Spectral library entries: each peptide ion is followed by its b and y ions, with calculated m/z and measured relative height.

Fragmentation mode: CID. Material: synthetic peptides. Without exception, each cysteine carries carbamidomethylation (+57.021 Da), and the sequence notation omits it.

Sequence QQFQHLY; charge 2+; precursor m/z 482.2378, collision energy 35
[
707.3511 : 100 y5+
432.2242 : 88 y3+
391.7008 : 62 b6++
182.0812 : 50 y1+
560.2827 : 50 y4+
354.1792 : 38 y5++
295.1652 : 12 y2+
]

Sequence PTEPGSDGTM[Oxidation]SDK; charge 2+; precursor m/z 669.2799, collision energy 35
[
1010.4095 : 100 y10+
654.2763 : 16 y6+
328.1503 : 14 b3+
570.2297 : 13 y11++
620.7535 : 10 y12++
769.3033 : 10 y7+
684.2835 : 9 b7+
505.7084 : 8 y10++
1139.4521 : 8 y11+
913.3568 : 6 y9+
856.3353 : 4 y8+
1191.4470 : 4 b12+
569.2566 : 3 b6+
597.2549 : 3 y5+
1240.4998 : 3 y12+
425.2031 : 2 b4+
482.2245 : 2 b5+
989.3881 : 2 b10+
199.1077 : 1 b2+
]

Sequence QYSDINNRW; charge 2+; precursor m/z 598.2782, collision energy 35
[
589.2841 : 100 y4+
904.4272 : 8 y7+
475.2412 : 6 y3+
452.7172 : 4 y7++
702.3682 : 4 y5+
292.1292 : 3 b2+
361.1983 : 3 y2+
496.2332 : 3 b8++
817.3951 : 3 y6+
205.0972 : 2 y1+
]

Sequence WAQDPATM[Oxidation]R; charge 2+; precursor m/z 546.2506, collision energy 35
[
591.2919 : 100 y5+
501.2092 : 58 b4+
834.3774 : 58 y7+
706.3188 : 56 y6+
417.6924 : 44 y7++
258.1237 : 27 b2+
386.1823 : 23 b3+
905.4146 : 15 y8+
423.2020 : 12 y3+
494.2391 : 12 y4+
453.2109 : 10 y8++
322.1544 : 8 y2+
175.1190 : 6 y1+
247.6232 : 6 y4++
296.1496 : 6 y5++
770.3468 : 6 b7+
669.2991 : 4 b6+
917.3822 : 4 b8+
353.6631 : 2 y6++
]

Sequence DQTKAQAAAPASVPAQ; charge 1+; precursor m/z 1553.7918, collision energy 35
[
1239.6328 : 100 b13+
885.4424 : 30 b9+
1407.7227 : 13 b15+
1053.5323 : 12 b11+
1438.7649 : 9 y15+
669.3566 : 8 y7+
814.4053 : 6 b8+
1140.5643 : 6 b12+
740.3937 : 4 y8+
743.3682 : 4 b7+
672.3311 : 3 b6+
982.4952 : 3 b10+
1209.6586 : 3 y13+
1310.7063 : 3 y14+
1010.5266 : 2 y11+
544.2725 : 1 b5+
811.4308 : 1 y9+
1081.5636 : 1 y12+
]

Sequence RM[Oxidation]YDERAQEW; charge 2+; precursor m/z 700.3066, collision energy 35
[
818.3792 : 100 y6+
582.2341 : 51 b4+
598.2617 : 17 b9++
689.3365 : 7 y5+
533.7404 : 3 b8++
711.2767 : 3 b5+
434.1925 : 2 b6++
1096.4694 : 2 y8+
1243.5048 : 2 y9+
933.4061 : 1 y7+
]